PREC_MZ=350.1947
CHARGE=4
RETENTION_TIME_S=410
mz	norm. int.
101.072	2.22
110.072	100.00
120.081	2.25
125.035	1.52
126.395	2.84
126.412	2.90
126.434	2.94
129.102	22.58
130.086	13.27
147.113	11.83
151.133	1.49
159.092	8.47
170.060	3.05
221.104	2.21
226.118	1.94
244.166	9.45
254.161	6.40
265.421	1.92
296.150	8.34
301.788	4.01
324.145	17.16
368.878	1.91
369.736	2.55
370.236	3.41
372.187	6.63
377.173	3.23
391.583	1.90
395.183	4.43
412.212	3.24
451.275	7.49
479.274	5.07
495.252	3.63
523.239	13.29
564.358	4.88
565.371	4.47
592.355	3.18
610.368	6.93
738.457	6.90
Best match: HWAQHPRPQLK
ID confidence: firm, 99%
Modified residues: none | Formula: C64H96N22O14 | Monoisotopic mass: 1396.7476 Da | Precursor mass error: +1.5 ppm | Cleavages seen: 5 of 10 | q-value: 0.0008 | Protein match: Glycoside hydrolase family 2 protein (SMACR_00262, A0A8S9A1G0) | Location: 75-85 | Protein's organism: Sordaria macrospora | Neutral mass: 1396.750 Da | Residues whose order the peaks leave open: H1-W2, P6-L10
Peak assignments:
- 147.113: y1
- 738.457: y6
- 369.736: y6++
- 324.145: b2
- 395.183: b3
- 523.239: b4
- 129.102: y1-H2O
- 130.086: y1-NH3
- 377.173: b3-H2O
- 296.150: a2
- 226.118: int. PQ
- 254.161: int. PR
- 479.274: int. PRPQ
- 592.355: int. PRPQL
- 101.072: imm(Q)
- 110.072: imm(H)
- 159.092: imm(W)

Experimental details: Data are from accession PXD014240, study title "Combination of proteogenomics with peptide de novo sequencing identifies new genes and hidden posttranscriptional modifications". The sample under study is from Sordaria macrospora. Recorded for this sample: strain: R19027 (wild type); genotype: wild type; genome: PRJNA391581; material: mycelium; time: 7 days; medium: BMM liquid medium; method: trypsin digestion, pH 8. Protein digestion was performed with trypsin.